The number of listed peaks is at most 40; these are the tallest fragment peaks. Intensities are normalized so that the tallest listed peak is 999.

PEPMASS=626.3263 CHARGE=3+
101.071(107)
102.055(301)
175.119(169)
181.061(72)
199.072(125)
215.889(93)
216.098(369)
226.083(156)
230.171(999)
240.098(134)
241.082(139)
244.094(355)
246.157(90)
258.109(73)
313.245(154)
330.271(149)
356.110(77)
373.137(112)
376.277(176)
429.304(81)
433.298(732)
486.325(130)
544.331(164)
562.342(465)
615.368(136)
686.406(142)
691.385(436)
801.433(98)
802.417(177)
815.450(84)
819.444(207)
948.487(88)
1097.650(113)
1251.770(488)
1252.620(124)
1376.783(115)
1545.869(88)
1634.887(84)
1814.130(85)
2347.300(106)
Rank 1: NEEQK(tmt)AEQEEGK(tmt)
Confidence: 99%
Alternatives: none close
Calculated monoisotopic mass: 1875.9580 Da; Cleavages seen: 9 of 11; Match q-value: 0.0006; Protein: Pinin (PNN, Q9H307); Position in protein: 300-311; Measured neutral mass: 1875.957 Da; Order not fixed by the main ion series: N1-E2, K5-A6
Assigned peaks:
m/z 376.277: y1
m/z 433.298: y2
m/z 562.342: y3
m/z 691.385: y4
m/z 819.444: y5
m/z 948.487: y6
m/z 1376.783: y8
m/z 244.094: b2
m/z 373.137: b3
m/z 544.331: y3-H2O
m/z 801.433: y5-H2O
m/z 802.417: y5-NH3
m/z 226.083: b2-H2O
m/z 356.110: b3-NH3
m/z 216.098: a2
m/z 240.098: internal EQ-H2O
m/z 258.109: internal EQ
m/z 429.304: internal K(tmt)A
m/z 486.325: internal QK(tmt)
m/z 615.368: internal EQK(tmt)
m/z 686.406: internal EQK(tmt)A
m/z 101.071: immonium Q
m/z 102.055: immonium E
m/z 230.171: tag ion

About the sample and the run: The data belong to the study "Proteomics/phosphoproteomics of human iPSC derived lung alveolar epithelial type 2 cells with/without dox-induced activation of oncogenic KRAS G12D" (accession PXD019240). Sample origin: Homo sapiens. Sample conditions: strain: iPSC line with NKX2-1 GFP and SFTPC tdTomato reporters; material: iPSC-derived alveolar epithelial type 2 cells; genotype: doxycycline-inducible KRAS G12D in AAVS1; extract: whole proteome; tmt mix: doxycycline vs vehicle. Proteins were cut into peptides with trypsin. MS used: Q Exactive HF-X. These are deconvoluted peaks, so an ion of higher charge, the precursor included, can appear at its 1+ m/z.